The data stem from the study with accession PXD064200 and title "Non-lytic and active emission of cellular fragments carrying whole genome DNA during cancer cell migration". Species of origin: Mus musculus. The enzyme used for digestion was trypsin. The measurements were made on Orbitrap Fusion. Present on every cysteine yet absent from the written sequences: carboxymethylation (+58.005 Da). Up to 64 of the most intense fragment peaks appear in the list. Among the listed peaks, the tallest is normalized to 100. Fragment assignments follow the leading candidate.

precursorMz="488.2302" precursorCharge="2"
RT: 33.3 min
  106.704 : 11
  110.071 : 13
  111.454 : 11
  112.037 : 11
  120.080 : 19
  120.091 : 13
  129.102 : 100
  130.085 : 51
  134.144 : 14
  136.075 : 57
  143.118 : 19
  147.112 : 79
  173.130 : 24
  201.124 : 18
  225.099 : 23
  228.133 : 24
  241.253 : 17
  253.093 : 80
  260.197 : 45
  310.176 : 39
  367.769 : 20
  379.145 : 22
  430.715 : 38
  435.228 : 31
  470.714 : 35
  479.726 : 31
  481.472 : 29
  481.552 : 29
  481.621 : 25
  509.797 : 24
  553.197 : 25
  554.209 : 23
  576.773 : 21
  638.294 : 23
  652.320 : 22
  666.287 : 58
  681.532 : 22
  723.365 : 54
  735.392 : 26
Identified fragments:
| m/z | ion |
|---|---|
| 110.071 | immonium H |
| 129.102 | y1-H2O |
| 130.085 | y1-NH3 |
| 136.075 | immonium Y |
| 147.112 | y1 |
| 225.099 | a2 |
| 228.133 | int(NI) |
| 253.093 | b2 |
| 310.176 | y2 |
| 430.715 | y7++ |
| 553.197 | b5 |
| 652.320 | y5 |
| 666.287 | b6 |
| 723.365 | y6 |
Assignment: DHAS[+27.9949]NIYK, 85%
Molecular formula: C42H62N12O15
Intensity explained: 54%
Backbone bonds with an ion: 6 of 7
Protein's organism: Mus musculus